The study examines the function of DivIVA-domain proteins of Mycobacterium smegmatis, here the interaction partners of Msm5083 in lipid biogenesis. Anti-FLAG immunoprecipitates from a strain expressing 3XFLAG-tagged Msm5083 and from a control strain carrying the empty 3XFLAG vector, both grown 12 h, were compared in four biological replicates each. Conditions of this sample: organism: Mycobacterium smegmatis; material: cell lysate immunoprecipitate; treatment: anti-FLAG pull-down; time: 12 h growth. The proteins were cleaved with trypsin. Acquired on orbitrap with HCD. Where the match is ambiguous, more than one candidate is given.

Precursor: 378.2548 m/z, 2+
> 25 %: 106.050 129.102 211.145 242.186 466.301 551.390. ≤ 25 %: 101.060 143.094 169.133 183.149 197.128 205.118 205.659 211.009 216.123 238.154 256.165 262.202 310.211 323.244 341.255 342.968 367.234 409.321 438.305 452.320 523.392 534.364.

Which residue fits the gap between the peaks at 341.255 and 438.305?
Spacing 97.050 -> proline (P), residue mass 97.053.

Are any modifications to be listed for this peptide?
No, none to report.

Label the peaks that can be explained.
y1 at 106.050; b4-NH3++ at 211.145; b5 at 551.390; b2 at 242.186; int(VPL) at 310.211; b4 at 438.305; b3 at 341.255; y2 at 205.118; b5-NH3 at 534.364; a5 at 523.392; b3-H2O at 323.244; int(VP) at 197.128; int(VP-CO) at 169.133

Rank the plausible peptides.
LKVPLVS (very strong, 98%)

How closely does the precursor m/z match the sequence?
By calculation the m/z is 378.2549, which means an error of -0.3 ppm.